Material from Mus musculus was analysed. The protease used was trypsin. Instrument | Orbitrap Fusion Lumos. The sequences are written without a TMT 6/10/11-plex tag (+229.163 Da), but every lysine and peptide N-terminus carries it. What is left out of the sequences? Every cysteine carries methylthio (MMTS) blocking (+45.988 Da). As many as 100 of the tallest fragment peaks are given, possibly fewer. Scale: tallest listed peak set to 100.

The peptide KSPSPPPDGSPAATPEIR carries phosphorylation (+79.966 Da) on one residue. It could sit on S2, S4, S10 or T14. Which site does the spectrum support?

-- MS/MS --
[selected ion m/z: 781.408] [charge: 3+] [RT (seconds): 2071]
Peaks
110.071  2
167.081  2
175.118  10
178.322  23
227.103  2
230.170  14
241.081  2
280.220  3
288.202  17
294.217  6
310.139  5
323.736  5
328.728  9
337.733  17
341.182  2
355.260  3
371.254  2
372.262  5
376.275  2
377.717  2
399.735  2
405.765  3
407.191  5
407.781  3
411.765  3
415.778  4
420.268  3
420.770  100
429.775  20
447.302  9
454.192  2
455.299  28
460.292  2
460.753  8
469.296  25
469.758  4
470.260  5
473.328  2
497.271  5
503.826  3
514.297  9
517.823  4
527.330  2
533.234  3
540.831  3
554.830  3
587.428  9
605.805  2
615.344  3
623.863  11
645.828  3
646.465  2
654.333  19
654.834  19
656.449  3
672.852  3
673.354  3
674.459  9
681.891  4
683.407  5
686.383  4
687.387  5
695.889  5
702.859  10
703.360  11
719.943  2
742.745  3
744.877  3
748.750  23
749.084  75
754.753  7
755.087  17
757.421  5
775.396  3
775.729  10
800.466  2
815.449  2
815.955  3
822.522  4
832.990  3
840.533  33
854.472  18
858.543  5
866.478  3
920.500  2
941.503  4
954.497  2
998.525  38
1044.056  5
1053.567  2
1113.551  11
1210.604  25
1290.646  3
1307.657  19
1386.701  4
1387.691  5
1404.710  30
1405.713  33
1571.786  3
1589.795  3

The modified residue is S4: KSPS(+79.97)PPPDGSPAATPEIR. Placement on S4 fits b2^2 at 337.733 and b2 at 674.459; placement on S2 does not. Compatible with y10 at 998.525, y12 at 1210.604 and y14 at 1404.710: S4. Not compatible: S10. Placement on S4 fits y10 at 998.525, y12 at 1210.604 and y14 at 1404.710; placement on T14 does not.

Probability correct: 90%
Runners-up: KS(+79.97)PSPPPDGSPAATPEIR (5%)
Marked peaks for the first candidate: 175.118 y1 | 227.103 internal PE | 230.170 intact tag | 288.202 y2 | 294.217 b1^2 | 310.139 internal PPD | 328.728 b2-H2O^2 | 337.733 b2^2 | 341.182 internal PAAT | 407.191 internal PPPD | 420.770 b4-H3PO4^2 | 454.192 internal PPDGS | 460.753 b4-H2O^2 | 469.296 b5-H3PO4^2 | 469.758 b4^2 | 470.260 b4^2 13C | 497.271 y4-NH3 | 514.297 y4 | 517.823 b6-H3PO4^2 | 587.428 b1 | 605.805 y12^2 | 615.344 y5 | 623.863 b8-H3PO4^2 | 646.465 a2 | 654.333 y13^2 | 654.834 y13^2 13C | 656.449 b2-H2O | 672.852 b8^2 | 673.354 b8^2 13C | 674.459 b2 | 686.383 y6 | 695.889 b10-H3PO4^2 | 702.859 y14^2 | 703.360 y14^2 13C | 744.877 b10^2 | 748.750 prec-H3PO4^3 | 757.421 y7 | 775.729 prec-NH3^3 | 815.449 b13-H3PO4^2 | 815.955 b13-H3PO4^2 13C | 840.533 b4-H3PO4 | 854.472 y8 | 920.500 b4-H2O | 941.503 y9 | 998.525 y10 | 1113.551 y11 | 1210.604 y12 | 1307.657 y13 | 1386.701 y14-H2O | 1387.691 y14-NH3 | 1404.710 y14 | 1405.713 y14 13C